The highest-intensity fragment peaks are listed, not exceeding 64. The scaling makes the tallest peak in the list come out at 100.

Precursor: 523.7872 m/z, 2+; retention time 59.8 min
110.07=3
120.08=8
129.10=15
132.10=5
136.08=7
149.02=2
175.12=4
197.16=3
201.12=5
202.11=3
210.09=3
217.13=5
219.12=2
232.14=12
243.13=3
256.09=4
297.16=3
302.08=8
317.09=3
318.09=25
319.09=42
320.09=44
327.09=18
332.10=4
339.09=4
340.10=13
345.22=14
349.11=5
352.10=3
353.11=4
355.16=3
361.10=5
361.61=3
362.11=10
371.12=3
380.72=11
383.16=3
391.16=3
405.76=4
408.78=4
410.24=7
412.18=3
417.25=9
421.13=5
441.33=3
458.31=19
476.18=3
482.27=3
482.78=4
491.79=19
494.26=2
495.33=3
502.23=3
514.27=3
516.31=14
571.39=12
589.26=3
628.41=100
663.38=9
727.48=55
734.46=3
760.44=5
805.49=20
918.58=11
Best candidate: DGM[+15.9949]VGLIIGR (very high)
Chemical formula: C44H79N13O14S | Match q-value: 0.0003 | Taxon: Homo sapiens
Fragment annotation:
628.41,y6
727.48,y7
320.09,b3
458.31,y4
491.79,precursor-CH4SO++
345.22,y3
571.39,y5
232.14,y2
302.08,b3-H2O
175.12,y1
256.09,b3-CH4SO
589.26,b6
355.16,b4-CH4SO
476.18,b5
412.18,b5-CH4SO

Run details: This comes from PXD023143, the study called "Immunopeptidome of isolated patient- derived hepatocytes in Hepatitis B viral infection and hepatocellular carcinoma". Organism of origin: Homo sapiens. Sample details: extract: HLA-I bound peptides (immunoprecipitation). Protease digestion: not performed. Peptides were fragmented with HCD and the spectra were recorded on Orbitrap Fusion Lumos.